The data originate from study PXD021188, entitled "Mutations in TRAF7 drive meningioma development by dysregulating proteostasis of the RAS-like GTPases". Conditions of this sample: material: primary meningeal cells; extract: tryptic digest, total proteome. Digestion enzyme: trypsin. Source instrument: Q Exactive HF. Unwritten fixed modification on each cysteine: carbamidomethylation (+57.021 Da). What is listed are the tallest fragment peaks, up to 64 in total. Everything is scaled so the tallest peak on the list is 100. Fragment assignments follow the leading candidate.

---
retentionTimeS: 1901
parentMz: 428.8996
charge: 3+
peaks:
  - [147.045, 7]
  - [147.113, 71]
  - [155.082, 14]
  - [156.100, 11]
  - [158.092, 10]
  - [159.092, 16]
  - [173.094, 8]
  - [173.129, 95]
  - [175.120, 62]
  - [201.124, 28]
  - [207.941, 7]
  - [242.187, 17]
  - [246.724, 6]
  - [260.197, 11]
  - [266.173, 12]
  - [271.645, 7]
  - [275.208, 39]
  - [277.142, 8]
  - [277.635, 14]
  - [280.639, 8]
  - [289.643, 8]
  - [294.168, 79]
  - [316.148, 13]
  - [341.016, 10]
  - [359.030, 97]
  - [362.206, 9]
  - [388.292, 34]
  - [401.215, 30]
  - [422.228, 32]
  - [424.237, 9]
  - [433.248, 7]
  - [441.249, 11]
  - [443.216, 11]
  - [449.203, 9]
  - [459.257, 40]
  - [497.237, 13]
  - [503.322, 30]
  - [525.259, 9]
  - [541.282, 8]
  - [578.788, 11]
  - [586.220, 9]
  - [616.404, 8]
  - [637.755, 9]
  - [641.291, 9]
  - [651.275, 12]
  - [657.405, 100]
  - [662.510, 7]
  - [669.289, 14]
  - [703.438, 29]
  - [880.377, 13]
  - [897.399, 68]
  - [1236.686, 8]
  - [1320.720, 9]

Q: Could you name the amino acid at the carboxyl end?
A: It is lysine (K).

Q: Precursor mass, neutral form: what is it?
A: Subtract 1.00728 from the m/z and multiply the result by 3: 1283.677 Da.

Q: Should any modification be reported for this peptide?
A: No modification to report.

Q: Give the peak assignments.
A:
147.113	y1
266.173	a2
275.208	y2
277.142	b2-NH3
294.168	b2
316.148	internal-SID
388.292	y3
422.228	b3
449.203	b7++
497.237	b8-NH3++
503.322	y4
616.404	y5
641.291	a5
651.275	b5-H2O
669.289	b5
703.438	y6
880.377	b7-NH3
897.399	b7

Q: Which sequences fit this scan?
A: RHQCSIDLKK
Certainty: near certain

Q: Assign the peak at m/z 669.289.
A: m/z: 669.289 | Ion: b5 | Description: the first 5 residues (RHQCS), charge 1+

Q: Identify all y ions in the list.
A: y1, y2, y3, y4, y5 and y6.